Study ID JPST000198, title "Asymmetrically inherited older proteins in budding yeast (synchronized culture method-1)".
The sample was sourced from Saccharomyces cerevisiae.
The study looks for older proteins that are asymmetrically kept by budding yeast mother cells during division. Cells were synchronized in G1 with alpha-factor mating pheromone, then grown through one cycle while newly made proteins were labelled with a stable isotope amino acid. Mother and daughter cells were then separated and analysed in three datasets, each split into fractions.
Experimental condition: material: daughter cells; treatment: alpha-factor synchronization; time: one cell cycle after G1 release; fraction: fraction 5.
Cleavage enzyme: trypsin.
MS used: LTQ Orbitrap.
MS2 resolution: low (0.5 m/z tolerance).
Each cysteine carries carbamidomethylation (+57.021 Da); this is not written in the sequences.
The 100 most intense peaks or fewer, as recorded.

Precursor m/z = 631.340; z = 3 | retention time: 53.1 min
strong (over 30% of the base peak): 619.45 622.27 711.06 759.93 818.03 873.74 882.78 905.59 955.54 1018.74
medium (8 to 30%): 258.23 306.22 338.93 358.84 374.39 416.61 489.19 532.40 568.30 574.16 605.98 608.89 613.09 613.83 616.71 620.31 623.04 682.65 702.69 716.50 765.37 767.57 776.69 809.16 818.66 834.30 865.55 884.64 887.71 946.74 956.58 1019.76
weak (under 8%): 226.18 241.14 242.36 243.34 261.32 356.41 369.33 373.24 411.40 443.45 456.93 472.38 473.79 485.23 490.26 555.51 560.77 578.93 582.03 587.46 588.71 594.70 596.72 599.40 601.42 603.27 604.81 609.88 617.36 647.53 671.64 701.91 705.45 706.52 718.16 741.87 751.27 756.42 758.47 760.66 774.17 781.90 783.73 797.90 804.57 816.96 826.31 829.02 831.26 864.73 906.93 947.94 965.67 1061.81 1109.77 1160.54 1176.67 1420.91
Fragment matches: 241.14 is b2-NH3 | 258.23 is b2 | 261.32 is y2 | 358.84 is y6++ | 374.39 is y3 | 489.19 is y4 | 555.51 is y9++ | 599.40 is y5-H2O | 605.98 is y10++ | 617.36 is y5 | 682.65 is b6 | 702.69 is b12++ | 711.06 is y12++ | 716.50 is y6 | 759.93 is b13++ | 765.37 is b7-H2O | 767.57 is y13++ | 809.16 is y14-H2O++ | 818.03 is y14++ | 873.74 is b15++ | 882.78 is y15++ | 946.74 is b8 or y8 | 1176.67 is b10 | 1420.91 is y12
Best hit: KETLPLTYDDVKDLNK
Conf.: 99%
Modifications: none | Molecular formula: C84H138N20O29 | Calculated mass: 1890.9939 Da | Bonds covered: 12 of 15 | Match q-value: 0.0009 | From protein: rRNA biogenesis protein RRP5 (RRP5, Q05022) | Taxon: Saccharomyces cerevisiae | Measured neutral mass: 1890.998 Da